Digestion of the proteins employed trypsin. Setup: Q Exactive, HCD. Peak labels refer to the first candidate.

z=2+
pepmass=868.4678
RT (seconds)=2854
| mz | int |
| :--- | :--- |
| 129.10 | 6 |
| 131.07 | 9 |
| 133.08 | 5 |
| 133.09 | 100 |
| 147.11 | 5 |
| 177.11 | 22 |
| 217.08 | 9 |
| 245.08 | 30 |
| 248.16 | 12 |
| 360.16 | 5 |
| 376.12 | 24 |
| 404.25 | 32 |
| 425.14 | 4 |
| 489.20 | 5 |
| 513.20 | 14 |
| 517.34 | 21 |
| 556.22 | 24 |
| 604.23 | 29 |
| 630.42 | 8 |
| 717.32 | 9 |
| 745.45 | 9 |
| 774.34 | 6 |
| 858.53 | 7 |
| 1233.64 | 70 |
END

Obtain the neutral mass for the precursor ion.
Evaluating 2 × (m/z − 1.00728) gives 1734.921 Da.

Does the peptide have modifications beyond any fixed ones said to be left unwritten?
No modifications to list.

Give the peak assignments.
m/z 129.10: y1-H2O
m/z 147.11: y1
m/z 248.16: y2
m/z 360.16: MID internal
m/z 376.12: DEM internal
m/z 404.25: y4
m/z 489.20: DEMI internal
m/z 517.34: y5
m/z 630.42: y6
m/z 745.45: y7
m/z 858.53: y8
m/z 1233.64: y11

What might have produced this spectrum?
VFQKDEMIDIIGVTK
Conf.: 99%
Other possibilities: -